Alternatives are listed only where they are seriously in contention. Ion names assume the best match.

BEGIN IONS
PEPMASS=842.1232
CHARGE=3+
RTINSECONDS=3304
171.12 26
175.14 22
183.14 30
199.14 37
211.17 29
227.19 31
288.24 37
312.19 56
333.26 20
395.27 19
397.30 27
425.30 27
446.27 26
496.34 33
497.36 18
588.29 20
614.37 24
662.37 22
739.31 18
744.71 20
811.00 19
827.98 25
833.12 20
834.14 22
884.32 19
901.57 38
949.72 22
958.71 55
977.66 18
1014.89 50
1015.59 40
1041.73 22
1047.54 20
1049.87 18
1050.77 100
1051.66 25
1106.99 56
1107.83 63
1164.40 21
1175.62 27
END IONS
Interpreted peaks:
333.26  y3
446.27  y4
739.31  y13++
901.57  y16++
958.71  y17++
1014.89  y18++
1050.77  y19++
1106.99  y20++
199.14  b2
312.19  b3
425.30  b4
496.34  b5
744.71  b14++
949.72  y17-H2O++
1041.73  y19-H2O++
171.12  a2
397.30  a4
Shortlist: {"TPILAINPIDRPGEPEN[+0.9840]LHIADK": "80%"}
Measured neutral mass: 2523.348 Da

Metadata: The sample comes from Homo sapiens. Sample conditions: material: skeletal muscle biopsy; clinical group: healthy (no neuromuscular disorder); extract: whole tissue protein lysate, tryptic digest. The peptides come from proteins digested with trypsin. Instrument and fragmentation method: Orbitrap Fusion Lumos, HCD. The fragment scans are low resolution (about ±0.5 m/z).